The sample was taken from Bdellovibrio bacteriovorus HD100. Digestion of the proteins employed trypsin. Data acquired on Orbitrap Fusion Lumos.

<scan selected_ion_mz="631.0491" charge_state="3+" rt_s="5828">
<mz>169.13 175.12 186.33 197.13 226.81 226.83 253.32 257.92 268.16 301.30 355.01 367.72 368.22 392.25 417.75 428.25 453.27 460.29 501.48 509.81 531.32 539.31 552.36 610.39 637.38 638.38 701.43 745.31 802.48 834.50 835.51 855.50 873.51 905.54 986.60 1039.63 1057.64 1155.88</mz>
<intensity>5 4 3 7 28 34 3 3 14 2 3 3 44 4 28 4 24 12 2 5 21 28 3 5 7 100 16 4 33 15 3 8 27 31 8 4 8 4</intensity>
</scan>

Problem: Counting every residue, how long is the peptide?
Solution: Length: 16 residues.

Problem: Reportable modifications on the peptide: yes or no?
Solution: Yes, it has a TMTpro tag on the N-terminus.

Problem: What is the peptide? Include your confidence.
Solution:
* [+304.2071]-SFVPVALATAVAATLR, 99%

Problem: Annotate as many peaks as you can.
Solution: y(1) +R (175.12), y(4) +ATL (460.29), y(5) +A (531.32), y(7) +AV (701.43), y(8) +T (802.48), y(9) +A (873.51), y(10) +L (986.60), y(11) +A (1057.64), b(1) +[+304.2071]-S (392.25), b(2) +F (539.31), b(3) +V (638.38), b(5) +PV (834.50), b(6) +A (905.54), y(9)-H2O (855.50), y(9)-H2O++ (428.25), y(11)-H2O (1039.63), a(3) (610.39), VP-CO internal (169.13), VP internal (197.13), PVA internal (268.16)